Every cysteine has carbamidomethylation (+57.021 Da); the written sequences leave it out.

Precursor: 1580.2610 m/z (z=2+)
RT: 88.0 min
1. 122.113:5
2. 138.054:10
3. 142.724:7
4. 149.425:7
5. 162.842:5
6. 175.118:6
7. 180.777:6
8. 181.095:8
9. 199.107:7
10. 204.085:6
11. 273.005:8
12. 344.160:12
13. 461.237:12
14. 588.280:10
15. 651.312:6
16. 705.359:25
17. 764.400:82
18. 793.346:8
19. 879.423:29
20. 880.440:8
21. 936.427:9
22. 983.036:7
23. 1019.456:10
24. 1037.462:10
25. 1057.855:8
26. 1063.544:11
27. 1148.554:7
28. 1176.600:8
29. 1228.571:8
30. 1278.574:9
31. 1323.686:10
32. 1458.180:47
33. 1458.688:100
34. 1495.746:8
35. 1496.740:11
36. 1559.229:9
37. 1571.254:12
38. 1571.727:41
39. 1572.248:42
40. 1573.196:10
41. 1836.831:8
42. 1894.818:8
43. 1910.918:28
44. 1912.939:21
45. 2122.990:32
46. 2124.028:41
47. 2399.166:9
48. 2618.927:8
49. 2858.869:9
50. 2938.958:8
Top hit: MLPTYVCATPDGTEKGDFLALDLGGTNFR
Confidence: 0.90
Calculated mass: 3158.5053 Da
Matched intensity: 62%
Bond coverage: 12 of 28
Protein: Hexokinase-2 (HK2, P52789)
Position in protein: 511-539
Residues the ladder does not order: M1-L2, P3-V6, C7-A8, P10-D11, G12-K15, G16-D17, F18-L19, A20-L21, G24-F28
Ions assigned: [(175.118, "y1"), (461.237, "internal-PTYV"), (588.280, "b5-H2O"), (651.312, "y6"), (705.359, "b6"), (764.400, "y7"), (879.423, "y8"), (936.427, "b8"), (1019.456, "b9-H2O"), (1037.462, "b9"), (1063.544, "y10"), (1323.686, "y12"), (1458.180, "y27++"), (1458.688, "y27++ M+1"), (1495.746, "y14"), (1496.740, "y14 M+1"), (1571.254, "precursor-H2O++"), (1571.727, "precursor-NH3++"), (1836.831, "b17"), (1910.918, "y18"), (2122.990, "y20")]

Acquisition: Sample organism: Homo sapiens. Sample conditions: extract: whole proteome; method: triplex SILAC (light/medium/heavy), basic reversed-phase fractionation, Q Exactive; silac mix: light lenalidomide 1 uM, medium lenalidomide 10 uM, heavy DMSO; fraction: 20. The digesting enzyme was trypsin. Fragmentation = HCD.